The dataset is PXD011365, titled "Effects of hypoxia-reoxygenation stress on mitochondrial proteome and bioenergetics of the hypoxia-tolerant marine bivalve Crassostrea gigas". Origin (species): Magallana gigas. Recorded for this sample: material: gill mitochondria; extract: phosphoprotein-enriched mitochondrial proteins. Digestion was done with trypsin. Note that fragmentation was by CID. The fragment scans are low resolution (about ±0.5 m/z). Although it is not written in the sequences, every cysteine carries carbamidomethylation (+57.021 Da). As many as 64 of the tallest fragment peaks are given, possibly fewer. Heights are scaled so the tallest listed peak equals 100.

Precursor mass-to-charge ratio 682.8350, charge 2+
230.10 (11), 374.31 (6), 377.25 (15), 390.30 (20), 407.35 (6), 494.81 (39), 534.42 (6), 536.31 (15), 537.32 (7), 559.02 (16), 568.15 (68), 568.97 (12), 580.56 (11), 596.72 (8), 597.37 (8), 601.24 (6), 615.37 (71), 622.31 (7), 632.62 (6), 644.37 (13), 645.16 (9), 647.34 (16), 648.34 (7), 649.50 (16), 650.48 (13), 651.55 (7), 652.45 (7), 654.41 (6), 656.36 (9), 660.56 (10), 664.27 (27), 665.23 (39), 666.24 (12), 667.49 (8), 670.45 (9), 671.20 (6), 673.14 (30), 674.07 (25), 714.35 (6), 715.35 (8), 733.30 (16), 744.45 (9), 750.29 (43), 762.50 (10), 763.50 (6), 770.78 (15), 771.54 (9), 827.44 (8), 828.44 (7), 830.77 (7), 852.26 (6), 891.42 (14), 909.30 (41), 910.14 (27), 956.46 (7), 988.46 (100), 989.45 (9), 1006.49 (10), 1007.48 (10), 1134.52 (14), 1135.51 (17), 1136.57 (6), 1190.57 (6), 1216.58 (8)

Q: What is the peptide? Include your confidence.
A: DNFPFEPPFVR
Estimated confidence: firm, 99%
Competing matches: -

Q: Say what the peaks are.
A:
| m/z | ion |
|---|---|
| 988.46 | y8+ |
| 615.37 | y5+ |
| 568.15 | y9++ |
| 750.29 | b6+ |
| 494.81 | y8++ |
| 1135.51 | y9+ |
| 733.30 | b6-NH3+ |
| 377.25 | b3+ |
| 891.42 | y7+ |
| 230.10 | b2+ |
| 744.45 | y6+ |
| 989.45 | y8+ isotope |
| 597.37 | y5-H2O+ |
| 1190.57 | b10+ |
| 1136.57 | y9+ isotope |

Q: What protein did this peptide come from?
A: Ubiquitin-conjugating enzyme E2 Q2 (CGI_10026978, K1R8K3), residues 205 to 215; it is shared, with other genes numbering 6.

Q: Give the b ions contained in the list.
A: b2, b3, b6 and b10.

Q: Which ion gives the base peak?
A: m/z 988.46 = y8+; the last 8 residues (PFEPPFVR), charge 1+.